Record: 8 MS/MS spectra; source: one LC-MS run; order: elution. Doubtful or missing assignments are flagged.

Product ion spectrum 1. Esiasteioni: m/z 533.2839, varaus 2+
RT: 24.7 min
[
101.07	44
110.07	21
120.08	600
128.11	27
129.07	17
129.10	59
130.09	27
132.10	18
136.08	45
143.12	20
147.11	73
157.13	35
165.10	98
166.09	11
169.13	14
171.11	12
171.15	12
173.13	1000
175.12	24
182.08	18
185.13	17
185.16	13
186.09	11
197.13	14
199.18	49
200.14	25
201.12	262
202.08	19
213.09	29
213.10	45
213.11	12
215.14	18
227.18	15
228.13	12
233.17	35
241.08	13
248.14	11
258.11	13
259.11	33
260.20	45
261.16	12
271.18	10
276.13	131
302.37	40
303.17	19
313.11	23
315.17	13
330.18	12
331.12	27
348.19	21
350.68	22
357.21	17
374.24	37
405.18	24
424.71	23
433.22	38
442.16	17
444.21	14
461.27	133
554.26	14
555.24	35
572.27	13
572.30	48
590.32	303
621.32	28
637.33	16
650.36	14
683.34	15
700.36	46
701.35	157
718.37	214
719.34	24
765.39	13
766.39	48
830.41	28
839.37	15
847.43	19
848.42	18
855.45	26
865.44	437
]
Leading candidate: SLFQESNLK, 99%
Explained peaks:
- y1, 147.11
- y2, 260.20
- y3, 374.24
- y4, 461.27
- y5, 590.32
- y6, 718.37
- y7, 865.44
- y7^2+, 433.22
- b2, 201.12
- b3, 348.19
- y1-18, 129.10
- y1-17, 130.09
- y3-17, 357.21
- y5-18, 572.30
- y6-18, 700.36
- y6-17, 701.35
- y6-18^2+, 350.68
- y7-18, 847.43
- y7-17, 848.42
- y7-17^2+, 424.71
- b3-18, 330.18
- a2, 173.13
- internal NL-28, 200.14
- internal SN, 202.08
- internal NL, 228.13
- internal LF-28, 233.17
- internal FQ-28, 248.14
- internal QE, 258.11
- internal LF, 261.16
- internal FQ, 276.13
- internal ESN-18, 313.11
- internal SNL, 315.17
- internal ESN, 331.12
- internal FQE, 405.18
- internal ESNL, 444.21
- immonium Q, 101.07
- immonium F, 120.08

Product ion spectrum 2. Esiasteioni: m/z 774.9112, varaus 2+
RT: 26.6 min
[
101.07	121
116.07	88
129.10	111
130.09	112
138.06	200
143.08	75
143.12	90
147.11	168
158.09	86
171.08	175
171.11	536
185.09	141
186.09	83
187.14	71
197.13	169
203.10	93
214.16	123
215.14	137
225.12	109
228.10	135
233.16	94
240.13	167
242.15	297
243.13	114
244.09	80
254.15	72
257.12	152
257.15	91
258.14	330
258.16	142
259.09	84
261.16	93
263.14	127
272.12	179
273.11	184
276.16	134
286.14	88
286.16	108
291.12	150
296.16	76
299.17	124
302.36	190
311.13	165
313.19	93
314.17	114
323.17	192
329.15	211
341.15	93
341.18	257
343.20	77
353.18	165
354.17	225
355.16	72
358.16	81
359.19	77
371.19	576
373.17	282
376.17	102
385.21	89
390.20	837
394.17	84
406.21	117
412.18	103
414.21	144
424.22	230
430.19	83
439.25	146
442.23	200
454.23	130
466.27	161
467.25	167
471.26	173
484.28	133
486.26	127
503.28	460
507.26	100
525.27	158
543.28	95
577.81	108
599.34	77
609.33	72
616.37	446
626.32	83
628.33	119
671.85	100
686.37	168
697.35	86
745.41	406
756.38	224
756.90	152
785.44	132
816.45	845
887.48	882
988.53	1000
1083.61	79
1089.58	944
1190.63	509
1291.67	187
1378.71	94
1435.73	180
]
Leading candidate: IGSTTTTAAELINEK, 99%
Explained peaks:
- y1, 147.11
- y2, 276.16
- y3, 390.20
- y4, 503.28
- y5, 616.37
- y6, 745.41
- y7, 816.45
- y8, 887.48
- y9, 988.53
- y10, 1089.58
- y11, 1190.63
- y12, 1291.67
- y13, 1378.71
- y14, 1435.73
- b2, 171.11
- b3, 258.14
- b4, 359.19
- y1-18, 129.10
- y1-17, 130.09
- y3-17, 373.17
- y4-17, 486.26
- y5-17, 599.34
- b3-18, 240.13
- b4-18, 341.18
- b5-18, 442.23
- b6-18, 543.28
- a2, 143.12
- internal AA, 143.08
- internal TT-18, 185.09
- internal TT, 203.10
- internal EL-28, 215.14
- internal EL-18, 225.12
- internal EL, 243.13
- internal NE, 244.09
- internal AAE, 272.12
- internal AEL-18, 296.16
- internal AEL, 314.17
- internal AAEL, 385.21

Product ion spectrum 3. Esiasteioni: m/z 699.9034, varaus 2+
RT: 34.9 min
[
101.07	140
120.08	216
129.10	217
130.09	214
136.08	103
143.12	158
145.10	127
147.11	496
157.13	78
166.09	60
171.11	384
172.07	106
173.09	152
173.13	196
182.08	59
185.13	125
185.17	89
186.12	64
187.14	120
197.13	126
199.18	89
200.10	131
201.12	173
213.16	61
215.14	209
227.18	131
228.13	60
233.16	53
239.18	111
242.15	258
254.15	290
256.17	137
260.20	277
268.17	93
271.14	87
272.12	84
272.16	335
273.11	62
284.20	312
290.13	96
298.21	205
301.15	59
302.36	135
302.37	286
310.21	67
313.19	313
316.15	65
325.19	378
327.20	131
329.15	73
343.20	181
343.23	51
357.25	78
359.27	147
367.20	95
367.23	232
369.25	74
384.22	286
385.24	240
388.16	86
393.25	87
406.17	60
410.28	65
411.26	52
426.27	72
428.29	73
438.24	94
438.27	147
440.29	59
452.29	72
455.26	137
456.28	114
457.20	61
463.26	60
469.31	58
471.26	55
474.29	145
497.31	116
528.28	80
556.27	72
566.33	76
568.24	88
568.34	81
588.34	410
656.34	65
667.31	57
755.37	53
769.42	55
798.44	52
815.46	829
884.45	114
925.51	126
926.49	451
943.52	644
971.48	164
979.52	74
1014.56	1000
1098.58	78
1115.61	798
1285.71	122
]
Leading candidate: LGLTAQNLNDVIK, 99%
Explained peaks:
- y1, 147.11
- y2, 260.20
- y3, 359.27
- y4, 474.29
- y5, 588.34
- y7, 815.46
- y8, 943.52
- y9, 1014.56
- y10, 1115.61
- y12, 1285.71
- b2, 171.11
- b3, 284.20
- b4, 385.24
- b5, 456.28
- b9, 925.51
- y1-18, 129.10
- y1-17, 130.09
- y7-17, 798.44
- y8-17, 926.49
- y8-18^2+, 463.26
- y10-17, 1098.58
- b4-18, 367.23
- b5-18, 438.27
- b6-18, 566.33
- a2, 143.12
- a4, 357.25
- a5, 428.29
- internal TA-28, 145.10
- internal TA, 173.09
- internal VI-28, 185.17
- internal LT-28, 187.14
- internal LT-18, 197.13
- internal AQ, 200.10
- internal VI, 213.16
- internal LT, 215.14
- internal NL, 228.13
- internal GLT-18, 254.15
- internal GLT, 272.16
- internal TAQ, 301.15
- internal NDV, 329.15
- internal GLTA, 343.20
- internal NLND, 457.20
- immonium Q, 101.07

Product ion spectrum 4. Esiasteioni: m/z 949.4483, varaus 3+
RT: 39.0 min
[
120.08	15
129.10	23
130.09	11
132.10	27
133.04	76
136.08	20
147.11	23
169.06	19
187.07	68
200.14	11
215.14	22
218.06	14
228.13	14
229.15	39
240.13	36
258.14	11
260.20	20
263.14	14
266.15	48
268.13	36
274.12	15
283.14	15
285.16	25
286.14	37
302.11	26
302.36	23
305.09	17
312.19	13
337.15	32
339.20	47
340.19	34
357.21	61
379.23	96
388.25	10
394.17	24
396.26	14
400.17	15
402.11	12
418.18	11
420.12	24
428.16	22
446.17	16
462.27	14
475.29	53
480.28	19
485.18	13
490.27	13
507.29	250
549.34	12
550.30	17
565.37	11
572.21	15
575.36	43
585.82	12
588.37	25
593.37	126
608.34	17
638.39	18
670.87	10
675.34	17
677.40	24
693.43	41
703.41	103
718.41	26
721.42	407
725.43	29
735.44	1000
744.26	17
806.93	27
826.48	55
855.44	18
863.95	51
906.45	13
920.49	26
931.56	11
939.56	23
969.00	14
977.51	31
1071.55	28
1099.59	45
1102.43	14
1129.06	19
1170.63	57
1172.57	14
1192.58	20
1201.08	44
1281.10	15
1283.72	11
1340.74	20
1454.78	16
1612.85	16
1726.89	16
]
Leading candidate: EGVC[Carbamidomethyl]GSDGMNINGTNGLAC[Carbamidomethyl]ITHISQLK, 50%; else EGVC[Carbamidomethyl]GSDGMNINGTNGLAC[Carbamidomethyl]ITHLSQLK, 50%
These differ only by I and L, which have the same mass.
Explained peaks for the first candidate:
- y1, 147.11
- y2, 260.20
- y3, 388.25
- y4, 475.29
- y5, 588.37
- y6, 725.43
- y7, 826.48
- y8, 939.56
- y9, 1099.59
- y9^2+, 550.30
- y10, 1170.63
- y10^2+, 585.82
- y11, 1283.72
- y12, 1340.74
- y12^2+, 670.87
- y13, 1454.78
- y15, 1612.85
- y15^2+, 806.93
- y16, 1726.89
- y16^2+, 863.95
- y17^2+, 920.49
- y18^2+, 977.51
- y20^2+, 1071.55
- y21^2+, 1129.06
- y22^2+, 1172.57
- y23^2+, 1201.08
- y24^2+, 1281.10
- b2, 187.07
- b3, 286.14
- b4, 446.17
- y1-18, 129.10
- y1-17, 130.09
- y16-17^2+, 855.44
- y18-17^2+, 969.00
- y23-17^2+, 1192.58
- b2-18, 169.06
- b3-18, 268.13
- b4-18, 428.16
- b5-18, 485.18
- b6-18, 572.21
- b8-18, 744.26
- b11-18, 1102.43
- a3, 258.14
- a4, 418.18
- internal ING, 285.16
- internal C[Carbamidomethyl]GS, 305.09
- internal C[Carbamidomethyl]GSD, 420.12
- immonium C(cam), 133.04

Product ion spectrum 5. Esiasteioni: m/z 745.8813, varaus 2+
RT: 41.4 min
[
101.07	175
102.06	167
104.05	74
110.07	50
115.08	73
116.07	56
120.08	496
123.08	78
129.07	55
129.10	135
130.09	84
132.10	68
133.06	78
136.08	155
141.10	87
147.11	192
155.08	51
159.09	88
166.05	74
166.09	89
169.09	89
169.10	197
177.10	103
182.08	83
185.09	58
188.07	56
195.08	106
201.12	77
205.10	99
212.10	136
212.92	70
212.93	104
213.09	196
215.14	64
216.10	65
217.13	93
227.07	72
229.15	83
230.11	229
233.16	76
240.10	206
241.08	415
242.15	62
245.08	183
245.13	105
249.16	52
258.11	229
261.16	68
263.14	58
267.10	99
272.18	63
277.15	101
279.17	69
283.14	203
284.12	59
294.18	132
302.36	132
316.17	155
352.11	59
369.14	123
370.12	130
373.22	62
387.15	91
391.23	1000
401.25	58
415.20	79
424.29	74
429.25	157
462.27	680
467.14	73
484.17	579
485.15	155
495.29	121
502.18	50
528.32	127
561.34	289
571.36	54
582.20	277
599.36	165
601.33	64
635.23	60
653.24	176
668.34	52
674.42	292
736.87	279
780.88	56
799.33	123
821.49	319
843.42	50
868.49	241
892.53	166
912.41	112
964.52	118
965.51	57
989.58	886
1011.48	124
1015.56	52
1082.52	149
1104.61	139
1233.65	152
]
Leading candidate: QEEDPAFLVAPFK, 99%
Explained peaks:
- y1, 147.11
- y2, 294.18
- y3, 391.23
- y4, 462.27
- y5, 561.34
- y6, 674.42
- y7, 821.49
- y8, 892.53
- y9, 989.58
- y9^2+, 495.29
- y10, 1104.61
- y11, 1233.65
- b2, 258.11
- b3, 387.15
- b4, 502.18
- y1-18, 129.10
- y1-17, 130.09
- y2-17, 277.15
- y3-18, 373.22
- b2-18, 240.10
- b2-17, 241.08
- b3-18, 369.14
- b3-17, 370.12
- b4-18, 484.17
- b4-17, 485.15
- b5-17, 582.20
- b6-17, 653.24
- b7-18, 799.33
- b8-18, 912.41
- b9-18, 1011.48
- b10-18, 1082.52
- a1, 101.07
- a2, 230.11
- parent-18^2+, 736.87
- internal PA-28, 141.10
- internal PA, 169.10
- internal DP-28, 185.09
- internal DP, 213.09
- internal PF-28, 217.13
- internal ED-18, 227.07
- internal FL-28, 233.16
- internal ED, 245.08
- internal PF, 245.13
- internal FL, 261.16
- internal DPA, 284.12
- internal PAF, 316.17
- internal PAFL, 429.25
- internal PAFLV, 528.32
- internal PAFLVA, 599.36
- immonium E, 102.06
- immonium F, 120.08

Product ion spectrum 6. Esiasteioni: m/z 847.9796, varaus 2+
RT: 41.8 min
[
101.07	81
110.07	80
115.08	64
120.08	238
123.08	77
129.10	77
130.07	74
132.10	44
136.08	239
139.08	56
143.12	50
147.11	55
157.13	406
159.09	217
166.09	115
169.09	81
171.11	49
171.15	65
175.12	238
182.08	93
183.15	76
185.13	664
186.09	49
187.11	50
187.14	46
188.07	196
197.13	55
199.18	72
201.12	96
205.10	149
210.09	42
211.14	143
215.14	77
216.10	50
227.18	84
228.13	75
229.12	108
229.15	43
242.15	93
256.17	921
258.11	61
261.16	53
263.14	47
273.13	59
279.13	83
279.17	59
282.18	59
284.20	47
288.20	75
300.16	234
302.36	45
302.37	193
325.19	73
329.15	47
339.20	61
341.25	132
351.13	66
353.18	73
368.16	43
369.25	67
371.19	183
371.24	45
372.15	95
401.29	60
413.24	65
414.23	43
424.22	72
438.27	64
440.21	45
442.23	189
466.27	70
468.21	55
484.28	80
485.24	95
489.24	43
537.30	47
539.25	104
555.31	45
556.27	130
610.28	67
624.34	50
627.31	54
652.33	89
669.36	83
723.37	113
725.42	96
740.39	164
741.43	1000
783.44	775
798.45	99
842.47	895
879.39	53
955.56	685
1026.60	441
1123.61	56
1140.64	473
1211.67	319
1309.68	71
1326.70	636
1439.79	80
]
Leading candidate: ALAIDANALTPNELIR, 99%
Explained peaks:
- y1, 175.12
- y2, 288.20
- y3, 401.29
- y6, 741.43
- y7, 842.47
- y8, 955.56
- y9, 1026.60
- y10, 1140.64
- y11, 1211.67
- y12, 1326.70
- y13, 1439.79
- b2, 185.13
- b3, 256.17
- b4, 369.25
- b5, 484.28
- b6, 555.31
- b7, 669.36
- b8, 740.39
- y10-17, 1123.61
- y12-17, 1309.68
- b5-18, 466.27
- b6-18, 537.30
- b7-17, 652.33
- b8-17, 723.37
- a2, 157.13
- a4, 341.25
- internal AN, 186.09
- internal LT-28, 187.14
- internal LT-18, 197.13
- internal LI-28, 199.18
- internal ID-28, 201.12
- internal LT, 215.14
- internal LI, 227.18
- internal ID, 229.12
- internal AID, 300.16
- internal AIDA, 371.19
- internal DANA, 372.15
- internal LAID, 413.24

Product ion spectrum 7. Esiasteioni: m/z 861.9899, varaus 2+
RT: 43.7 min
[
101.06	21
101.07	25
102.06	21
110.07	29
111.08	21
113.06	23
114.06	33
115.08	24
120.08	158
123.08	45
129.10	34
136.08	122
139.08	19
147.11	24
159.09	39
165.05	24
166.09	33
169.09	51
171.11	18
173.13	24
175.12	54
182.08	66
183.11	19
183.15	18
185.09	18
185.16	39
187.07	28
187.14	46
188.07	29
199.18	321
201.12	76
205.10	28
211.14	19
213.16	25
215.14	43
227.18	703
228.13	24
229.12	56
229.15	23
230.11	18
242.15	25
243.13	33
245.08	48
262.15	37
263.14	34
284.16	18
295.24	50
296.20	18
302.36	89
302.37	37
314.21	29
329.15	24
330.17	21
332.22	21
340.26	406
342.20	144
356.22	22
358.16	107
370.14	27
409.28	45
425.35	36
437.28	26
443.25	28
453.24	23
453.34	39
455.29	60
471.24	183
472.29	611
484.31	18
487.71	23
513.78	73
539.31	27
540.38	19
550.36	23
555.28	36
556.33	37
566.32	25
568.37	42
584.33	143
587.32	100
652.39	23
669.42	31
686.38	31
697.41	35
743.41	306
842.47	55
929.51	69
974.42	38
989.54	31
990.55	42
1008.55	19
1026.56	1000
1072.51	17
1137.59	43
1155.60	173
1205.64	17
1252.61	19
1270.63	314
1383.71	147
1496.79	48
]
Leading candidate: LLLLDEPSVGVDPISR, 99%
Explained peaks:
- y1, 175.12
- y2, 262.15
- y4, 472.29
- y5, 587.32
- y6, 686.38
- y7, 743.41
- y8, 842.47
- y9, 929.51
- y10, 1026.56
- y10^2+, 513.78
- y11, 1155.60
- y12, 1270.63
- y13, 1383.71
- y14, 1496.79
- b2, 227.18
- b3, 340.26
- b4, 453.34
- b5, 568.37
- b6, 697.41
- y10-18, 1008.55
- y11-18, 1137.59
- y12-18, 1252.61
- b5-18, 550.36
- a2, 199.18
- a4, 425.35
- a5, 540.38
- a6, 669.42
- internal IS-28, 173.13
- internal IS-18, 183.11
- internal PI-28, 183.15
- internal PS, 185.09
- internal IS, 201.12
- internal PI, 211.14
- internal LD, 229.12
- internal DE, 245.08
- internal PSV, 284.16
- internal LLD, 342.20
- internal LDE, 358.16
- internal LLLD, 455.29
- internal LLDE, 471.24
- internal PSVGVD, 555.28
- immonium E, 102.06

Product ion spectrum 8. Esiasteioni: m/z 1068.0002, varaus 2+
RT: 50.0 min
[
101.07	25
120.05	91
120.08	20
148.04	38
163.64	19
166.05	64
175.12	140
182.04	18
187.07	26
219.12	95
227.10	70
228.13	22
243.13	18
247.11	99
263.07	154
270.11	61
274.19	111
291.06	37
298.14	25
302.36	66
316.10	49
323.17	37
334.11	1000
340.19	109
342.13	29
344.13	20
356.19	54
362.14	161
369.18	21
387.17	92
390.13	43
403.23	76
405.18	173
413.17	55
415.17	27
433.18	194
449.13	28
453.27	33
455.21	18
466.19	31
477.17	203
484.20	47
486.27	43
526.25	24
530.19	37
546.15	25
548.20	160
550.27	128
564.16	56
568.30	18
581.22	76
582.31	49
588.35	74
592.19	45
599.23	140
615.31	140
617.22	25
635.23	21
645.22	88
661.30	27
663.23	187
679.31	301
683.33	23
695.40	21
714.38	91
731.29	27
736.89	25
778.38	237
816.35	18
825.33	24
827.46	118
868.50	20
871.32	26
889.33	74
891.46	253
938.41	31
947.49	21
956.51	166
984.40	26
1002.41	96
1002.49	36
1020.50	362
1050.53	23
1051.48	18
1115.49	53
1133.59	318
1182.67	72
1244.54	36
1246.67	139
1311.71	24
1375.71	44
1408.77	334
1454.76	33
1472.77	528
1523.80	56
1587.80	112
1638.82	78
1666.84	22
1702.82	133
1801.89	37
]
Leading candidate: ADM[Oxidation]VDDPELLELVEM[Oxidation]EVR, 99%
Explained peaks:
- y1, 175.12
- y2, 274.19
- y3, 403.23
- y4, 550.27
- y5, 679.31
- y6, 778.38
- y7, 891.46
- y8, 1020.50
- y9, 1133.59
- y10, 1246.67
- y11, 1375.71
- y12, 1472.77
- y12^2+, 736.89
- y13, 1587.80
- y14, 1702.82
- y15, 1801.89
- b2, 187.07
- b3, 334.11
- b4, 433.18
- b5, 548.20
- b6, 663.23
- b8, 889.33
- b9, 1002.41
- b10, 1115.49
- b11, 1244.54
- y4-64, 486.27
- y5-64, 615.31
- y5-18, 661.30
- y6-64, 714.38
- y7-64, 827.46
- y8-64, 956.51
- y8-18, 1002.49
- y10-64, 1182.67
- y11-64, 1311.71
- y12-64, 1408.77
- y12-18, 1454.76
- y13-64, 1523.80
- y14-64, 1638.82
- b3-64, 270.11
- b3-18, 316.10
- b4-64, 369.18
- b4-18, 415.17
- b5-64, 484.20
- b5-18, 530.19
- b6-64, 599.23
- b6-18, 645.22
- b8-64, 825.33
- b8-18, 871.32
- b9-64, 938.41
- b9-18, 984.40
- a4, 405.18
- a6, 635.23
- internal M[Oxidation]V-28, 219.12
- internal PE, 227.10
- internal EL, 243.13
- internal M[Oxidation]V, 247.11
- internal DM[Oxidation], 263.07
- internal PEL, 340.19
- internal DPE, 342.13
- internal DM[Oxidation]V, 362.14
- internal PELL, 453.27
- internal DPEL, 455.21
- internal DM[Oxidation]VD, 477.17
- internal PELLE, 582.31
- internal PELLEL, 695.40

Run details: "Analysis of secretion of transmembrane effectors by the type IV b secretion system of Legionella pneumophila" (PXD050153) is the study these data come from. Taxonomy: Legionella pneumophila. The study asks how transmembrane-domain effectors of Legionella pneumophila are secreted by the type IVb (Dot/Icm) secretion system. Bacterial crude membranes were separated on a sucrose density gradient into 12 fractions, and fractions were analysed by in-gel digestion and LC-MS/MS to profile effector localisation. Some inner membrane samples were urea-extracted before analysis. Protein digestion was performed with trypsin. Recorded with HCD fragmentation (instrument: Q Exactive).